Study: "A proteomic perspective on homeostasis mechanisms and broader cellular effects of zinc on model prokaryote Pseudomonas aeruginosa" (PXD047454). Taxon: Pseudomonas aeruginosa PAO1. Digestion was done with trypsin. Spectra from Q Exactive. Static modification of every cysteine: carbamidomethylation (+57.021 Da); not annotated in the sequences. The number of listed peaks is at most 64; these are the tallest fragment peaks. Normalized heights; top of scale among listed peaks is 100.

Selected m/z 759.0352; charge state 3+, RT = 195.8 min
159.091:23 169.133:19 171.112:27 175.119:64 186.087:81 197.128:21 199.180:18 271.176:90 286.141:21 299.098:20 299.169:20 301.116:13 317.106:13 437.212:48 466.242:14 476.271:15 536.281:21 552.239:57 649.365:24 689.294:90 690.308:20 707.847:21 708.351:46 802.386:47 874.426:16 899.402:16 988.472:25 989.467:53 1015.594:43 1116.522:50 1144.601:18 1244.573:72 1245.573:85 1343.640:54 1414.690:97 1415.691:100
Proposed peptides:
1. GAGLDGGSFVAVQQWLHDFDR, 0.99
Modifications: none
Theoretical neutral mass: 2274.0818 Da
Explained intensity: 75%
Bond coverage: 13 of 20
Protein match: Dyp-type peroxidase C-terminal domain-containing protein (PA2765, Q9I078)
Observed mass: 2274.084 Da
Fragment assignments: 159.091: imm. W, 171.112: internal-GL, 175.119: y1, 186.087: b3, 271.176: a4, 286.141: internal-GLD, 299.169: b4, 317.106: internal-DGGS, 437.212: y3, 552.239: y4, 689.294: y5, 707.847: y11^2, 802.386: y6, 874.426: y14^2, 988.472: y7, 1116.522: y8, 1244.573: y9, 1245.573: y9 M+1, 1343.640: y10, 1414.690: y11, 1415.691: y11 M+1